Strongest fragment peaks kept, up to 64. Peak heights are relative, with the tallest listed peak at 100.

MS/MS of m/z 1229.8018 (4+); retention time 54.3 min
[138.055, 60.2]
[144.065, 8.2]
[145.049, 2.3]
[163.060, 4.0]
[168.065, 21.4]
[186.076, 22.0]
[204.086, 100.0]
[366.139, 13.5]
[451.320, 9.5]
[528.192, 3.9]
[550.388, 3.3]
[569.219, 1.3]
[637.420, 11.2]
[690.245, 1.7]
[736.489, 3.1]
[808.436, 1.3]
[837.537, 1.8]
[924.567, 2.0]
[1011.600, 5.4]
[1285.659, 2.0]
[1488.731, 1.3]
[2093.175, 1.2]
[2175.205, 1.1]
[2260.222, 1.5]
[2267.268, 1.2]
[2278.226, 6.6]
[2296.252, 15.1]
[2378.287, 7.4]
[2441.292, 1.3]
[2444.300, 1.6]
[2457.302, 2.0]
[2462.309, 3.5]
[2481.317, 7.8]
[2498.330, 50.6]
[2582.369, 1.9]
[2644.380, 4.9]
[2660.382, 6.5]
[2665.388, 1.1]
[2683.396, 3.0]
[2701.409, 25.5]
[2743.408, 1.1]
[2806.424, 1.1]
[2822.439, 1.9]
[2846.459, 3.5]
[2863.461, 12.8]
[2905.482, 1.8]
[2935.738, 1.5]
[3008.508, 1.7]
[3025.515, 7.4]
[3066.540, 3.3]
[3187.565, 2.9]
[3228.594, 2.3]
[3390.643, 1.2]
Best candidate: [+304.2071]-SNVSYNISSTVSVK[+304.2071] plus an N-glycan near 2823 Da; its composition is open
Probability correct: 0.90
Identified fragments: HexNAc oxonium (204.086), HexNAc fragment oxonium (138.055), HexNAc-H2O oxonium (186.076), HexNAc-2H2O oxonium (168.065), Y1 (2296.252), HexHexNAc oxonium (366.139), y3 (637.420), y1 (451.320), HexNAc fragment oxonium (144.065), y7 (1011.600), Hex2HexNAc oxonium (528.192), y2 (550.388), y4 (736.489), y6 (924.567), y5 (837.537), Y0 (2093.175)

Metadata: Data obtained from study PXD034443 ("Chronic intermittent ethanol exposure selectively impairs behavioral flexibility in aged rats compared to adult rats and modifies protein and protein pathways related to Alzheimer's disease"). Source species: Rattus norvegicus. The sample: material: hippocampus; time: aged (70 weeks old at start); tmt mix: ethanol gavage and water gavage rats; fraction: 2. The protease here was trypsin. These spectra were measured on Q Exactive HF.